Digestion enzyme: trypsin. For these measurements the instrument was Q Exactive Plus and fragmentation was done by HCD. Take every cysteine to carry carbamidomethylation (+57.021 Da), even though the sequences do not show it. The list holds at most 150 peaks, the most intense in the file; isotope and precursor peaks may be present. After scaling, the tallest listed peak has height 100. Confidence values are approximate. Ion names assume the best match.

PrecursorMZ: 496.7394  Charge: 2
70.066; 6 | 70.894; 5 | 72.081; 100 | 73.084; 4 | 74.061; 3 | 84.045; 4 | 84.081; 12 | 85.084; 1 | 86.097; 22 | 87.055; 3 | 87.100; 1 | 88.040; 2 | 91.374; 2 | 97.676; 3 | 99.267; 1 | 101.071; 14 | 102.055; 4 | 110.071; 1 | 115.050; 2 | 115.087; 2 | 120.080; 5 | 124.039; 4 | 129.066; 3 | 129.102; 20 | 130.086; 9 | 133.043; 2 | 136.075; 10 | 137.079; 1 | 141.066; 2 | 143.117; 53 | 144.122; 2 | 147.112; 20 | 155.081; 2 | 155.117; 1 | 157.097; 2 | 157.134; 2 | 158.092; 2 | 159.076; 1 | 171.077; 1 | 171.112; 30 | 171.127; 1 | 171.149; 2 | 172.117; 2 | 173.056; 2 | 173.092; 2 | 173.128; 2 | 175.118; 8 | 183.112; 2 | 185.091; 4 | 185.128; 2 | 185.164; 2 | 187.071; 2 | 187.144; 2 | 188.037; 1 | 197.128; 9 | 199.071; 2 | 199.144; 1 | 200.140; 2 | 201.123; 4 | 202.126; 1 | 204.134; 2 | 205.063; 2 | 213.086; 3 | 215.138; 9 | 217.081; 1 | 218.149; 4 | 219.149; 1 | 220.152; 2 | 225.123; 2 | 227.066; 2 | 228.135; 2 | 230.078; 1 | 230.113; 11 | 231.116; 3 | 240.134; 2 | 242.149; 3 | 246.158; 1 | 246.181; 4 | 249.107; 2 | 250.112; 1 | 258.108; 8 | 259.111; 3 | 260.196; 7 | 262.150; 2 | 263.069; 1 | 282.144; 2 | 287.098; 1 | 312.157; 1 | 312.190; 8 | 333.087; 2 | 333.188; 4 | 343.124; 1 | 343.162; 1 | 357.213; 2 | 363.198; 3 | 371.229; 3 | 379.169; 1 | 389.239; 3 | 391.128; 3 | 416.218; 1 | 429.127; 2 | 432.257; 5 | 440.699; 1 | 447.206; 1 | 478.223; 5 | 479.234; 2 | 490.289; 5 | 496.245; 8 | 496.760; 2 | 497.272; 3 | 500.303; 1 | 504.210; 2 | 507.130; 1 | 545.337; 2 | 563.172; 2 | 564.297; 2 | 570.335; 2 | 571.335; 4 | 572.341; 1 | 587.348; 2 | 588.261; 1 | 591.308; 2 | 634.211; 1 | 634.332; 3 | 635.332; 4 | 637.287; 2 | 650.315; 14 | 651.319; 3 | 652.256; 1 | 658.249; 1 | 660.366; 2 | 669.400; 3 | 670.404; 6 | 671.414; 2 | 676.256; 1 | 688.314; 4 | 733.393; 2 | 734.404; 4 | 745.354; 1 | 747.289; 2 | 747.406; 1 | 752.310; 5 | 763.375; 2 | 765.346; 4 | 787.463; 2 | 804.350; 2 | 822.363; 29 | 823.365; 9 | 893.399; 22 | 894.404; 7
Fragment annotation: 147.112: y1 +K, 260.196: y2 +L, 389.239: y3 +E, 490.289: y4 +T, 650.315: y5 +C, 765.346: y6 +D, 822.363: y7 +G, 893.399: y8 +A, 447.206: y8^2+, 171.112: b2 +VA, 228.135: b3 +G, 343.162: b4 +D, 129.102: y1-H2O, 130.086: y1-NH3, 371.229: y3-H2O, 804.350: y7-H2O, 143.117: a2, 200.140: a3, 101.071: internal AG-CO, 129.066: internal AG, 173.056: internal GD, 333.087: internal GDC, 391.128: internal CTE, 504.210: internal CTEL, 72.081: imm(V), 74.061: imm(T), 84.045: imm(E-H2O), 84.081: imm(K-NH3), 86.097: imm(L/I), 88.040: imm(D), 102.055: imm(E), 133.043: imm(C(cam)), 73.084: imm(V) iso1, 85.084: imm(K-NH3) iso1, 87.100: imm(L/I) iso1, 144.122: a2 iso1, 172.117: b2 iso1, 651.319: y5 iso1, 823.365: y7 iso1, 894.404: y8 iso1
Proposed peptides: {"VAGDCTELK": "very strong"}
Modifications: only the fixed ones; Calculated mass: 991.4644 Da; Precursor mass error: -0.2 ppm; Intensity explained: 59%; Bond coverage: 8 of 8; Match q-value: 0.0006; Observed mass: 991.464 Da; Residues the ladder does not order: none